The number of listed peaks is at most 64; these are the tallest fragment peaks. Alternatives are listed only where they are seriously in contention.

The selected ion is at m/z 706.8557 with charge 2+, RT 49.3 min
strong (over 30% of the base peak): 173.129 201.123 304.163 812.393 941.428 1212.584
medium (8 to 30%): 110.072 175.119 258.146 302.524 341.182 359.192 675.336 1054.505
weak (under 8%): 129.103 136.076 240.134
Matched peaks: 175.12 [y1+]; 304.16 [y2+]; 675.34 [y5+]; 812.39 [y6+]; 941.43 [y7+]; 1054.51 [y8+]; 1212.58 [y10+]; 201.12 [b2+]; 258.15 [b3+]; 359.19 [b4+]; 240.13 [b3-H2O+]; 341.18 [b4-H2O+]; 173.13 [a2+]; 110.07 [H immonium]
Best candidate: SIGTIEHELEER, confident, 99%
Modifications: none; Calculated monoisotopic mass: 1411.6943 Da; Precursor error: +1.8 ppm; Explained intensity: 95%; Measured neutral mass: 1411.697 Da; Order not fixed by the main ion series: S1-I2, E8-E10

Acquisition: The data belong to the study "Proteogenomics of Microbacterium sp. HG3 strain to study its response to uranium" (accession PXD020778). The sample was prepared from Microbacterium sp. Conditions of this sample: strain: HG3. Enzyme: trypsin. Source instrument: Q Exactive HF.